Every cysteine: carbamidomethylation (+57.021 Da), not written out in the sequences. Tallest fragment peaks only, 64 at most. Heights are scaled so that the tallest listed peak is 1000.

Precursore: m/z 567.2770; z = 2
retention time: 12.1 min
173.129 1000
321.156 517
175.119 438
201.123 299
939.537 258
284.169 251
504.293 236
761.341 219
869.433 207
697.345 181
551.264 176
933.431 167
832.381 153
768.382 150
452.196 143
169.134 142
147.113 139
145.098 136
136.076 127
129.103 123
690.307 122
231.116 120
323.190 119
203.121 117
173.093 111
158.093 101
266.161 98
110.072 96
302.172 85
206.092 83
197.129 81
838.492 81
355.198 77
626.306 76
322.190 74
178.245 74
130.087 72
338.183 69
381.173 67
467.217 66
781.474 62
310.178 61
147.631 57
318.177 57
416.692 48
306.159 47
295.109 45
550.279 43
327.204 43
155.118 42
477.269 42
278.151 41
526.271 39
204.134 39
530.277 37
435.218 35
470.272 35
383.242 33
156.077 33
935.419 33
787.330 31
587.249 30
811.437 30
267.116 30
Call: SLTAACM(+15.99)VHK 99%
PTMs: oxidation on M7 | Elemental formula: C46H80N14O15S2 | Explained intensity: 48% | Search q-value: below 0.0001 | Protein: Corrinoid/iron-sulfur protein small subunit (acsD, Q07341) | Neutral mass: 1132.539 Da
Identified fragments:
mz,ion
110.07,imm H
129.10,y1-H2O
130.09,y1-NH3
147.11,y1
173.13,a2
201.12,b2
266.16,y2-H2O
284.17,y2
302.17,b3
355.20,b4-H2O
381.17,y6^2
383.24,y3
416.69,y7^2
435.22,y8-CH4SO^2
467.22,y8^2
530.28,y4
626.31,y5-CH4SO
690.31,y5
697.35,y6-CH4SO
761.34,y6
768.38,y7-CH4SO
832.38,y7
869.43,y8-CH4SO
933.43,y8

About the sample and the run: The sample material stems from Moorella thermoacetica ATCC 39073. The sample: strain: ATCC 39073. Protein digestion was performed with trypsin. The spectra come from Orbitrap Fusion Lumos, and fragmentation was by HCD.